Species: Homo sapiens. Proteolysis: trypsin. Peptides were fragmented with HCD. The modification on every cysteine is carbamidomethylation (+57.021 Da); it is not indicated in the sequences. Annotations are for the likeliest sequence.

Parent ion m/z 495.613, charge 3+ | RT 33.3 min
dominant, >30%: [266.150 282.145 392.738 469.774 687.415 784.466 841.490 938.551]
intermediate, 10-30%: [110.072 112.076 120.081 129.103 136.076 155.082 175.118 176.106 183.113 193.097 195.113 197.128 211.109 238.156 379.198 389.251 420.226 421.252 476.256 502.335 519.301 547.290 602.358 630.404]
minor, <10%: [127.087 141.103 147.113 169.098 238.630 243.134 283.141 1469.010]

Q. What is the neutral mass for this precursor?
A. Taking the proton mass 1.00728 off the m/z and then multiplying by 3 gives 1483.817 Da.

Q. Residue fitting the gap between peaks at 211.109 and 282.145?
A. The two peaks differ by 71.036; this matches alanine (A), residue mass 71.037.

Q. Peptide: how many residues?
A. It has 15 residues.

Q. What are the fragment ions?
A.
m/z 175.118: y1
m/z 389.251: y3
m/z 502.335: y4
m/z 630.404: y5
m/z 687.415: y6
m/z 784.466: y7
m/z 392.738: y7^2
m/z 841.490: y8
m/z 421.252: y8^2
m/z 938.551: y9
m/z 469.774: y9^2
m/z 602.358: y12^2
m/z 211.109: b2
m/z 282.145: b3
m/z 379.198: b4
m/z 476.256: b5
m/z 547.290: b6
m/z 193.097: b2-H2O
m/z 112.076: a1
m/z 183.113: a2
m/z 127.087: internal PG-CO
m/z 141.103: internal AP-CO
m/z 155.082: internal PG
m/z 169.098: internal AP
m/z 195.113: internal PP
m/z 266.150: internal APP
m/z 283.141: internal PGQ
m/z 420.226: internal PPAPG

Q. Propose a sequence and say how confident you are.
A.
1. (+42.01)-PAAPPAPGPGQLTLR: near certain, 99%

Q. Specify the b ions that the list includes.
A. b2, b3, b4, b5 and b6.